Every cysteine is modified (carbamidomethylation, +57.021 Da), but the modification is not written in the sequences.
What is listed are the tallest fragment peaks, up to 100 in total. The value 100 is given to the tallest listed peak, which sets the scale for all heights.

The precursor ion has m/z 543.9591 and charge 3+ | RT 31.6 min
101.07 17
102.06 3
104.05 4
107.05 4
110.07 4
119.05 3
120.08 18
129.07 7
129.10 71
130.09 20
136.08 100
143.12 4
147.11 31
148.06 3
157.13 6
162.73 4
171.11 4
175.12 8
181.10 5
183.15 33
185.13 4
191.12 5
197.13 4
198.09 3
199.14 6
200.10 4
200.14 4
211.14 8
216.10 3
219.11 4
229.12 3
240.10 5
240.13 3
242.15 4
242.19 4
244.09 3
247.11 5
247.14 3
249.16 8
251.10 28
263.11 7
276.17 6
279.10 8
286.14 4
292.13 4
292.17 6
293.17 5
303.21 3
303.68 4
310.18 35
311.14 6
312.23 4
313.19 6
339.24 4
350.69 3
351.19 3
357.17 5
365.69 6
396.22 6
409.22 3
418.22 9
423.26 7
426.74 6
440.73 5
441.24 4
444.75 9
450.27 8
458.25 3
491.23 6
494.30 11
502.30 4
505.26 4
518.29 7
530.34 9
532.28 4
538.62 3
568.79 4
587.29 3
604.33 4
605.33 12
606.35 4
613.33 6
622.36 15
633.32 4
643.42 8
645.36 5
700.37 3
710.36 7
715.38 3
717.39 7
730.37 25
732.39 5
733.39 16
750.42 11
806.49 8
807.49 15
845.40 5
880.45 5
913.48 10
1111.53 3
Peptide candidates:
#1 PIKYSQYQQAIYK, probability 99%
Modifications: none | Elemental formula: C77H116N18O21 | Theoretical neutral mass: 1628.8562 Da | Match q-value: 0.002 | Source protein: Protein arginine N-methyltransferase 5 (PRMT5, O14744) | Protein's organism: Homo sapiens | Cleavage: one end was not made by the enzyme
Fragment annotation: imm Q (101.07) | y1-18 (129.10) | y1-17 (130.09) | imm Y (136.08) | y1 (147.11) | internal AI-28 (157.13) | a2 (183.15) | internal AI (185.13) | internal SQ-18 (198.09) | internal QA (200.10) | b2 (211.14) | internal SQ (216.10) | internal IK (242.19) | internal YS (251.10) | y2-18 (292.17) | y2 (310.18) | internal QAI (313.19) | b3 (339.24) | b6-17(2+) (350.69) | y3 (423.26) | b7(2+) (440.73) | internal QQAI (441.24) | internal YQQA (491.23) | y4 (494.30) | b4 (502.30) | b9(2+) (568.79) | y5-17 (605.33) | y5 (622.36) | b6-17 (700.37) | y11(2+) (710.36) | b6 (717.39) | y6-17 (733.39) | y6 (750.42) | b7 (880.45) | y7 (913.48) | y9-17 (1111.53)

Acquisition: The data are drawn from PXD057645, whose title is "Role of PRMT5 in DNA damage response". The sample derives from Homo sapiens. The sample: treatment: untreated. Cleavage enzyme: trypsin. Instrument: Orbitrap Exploris 240; fragmentation: HCD.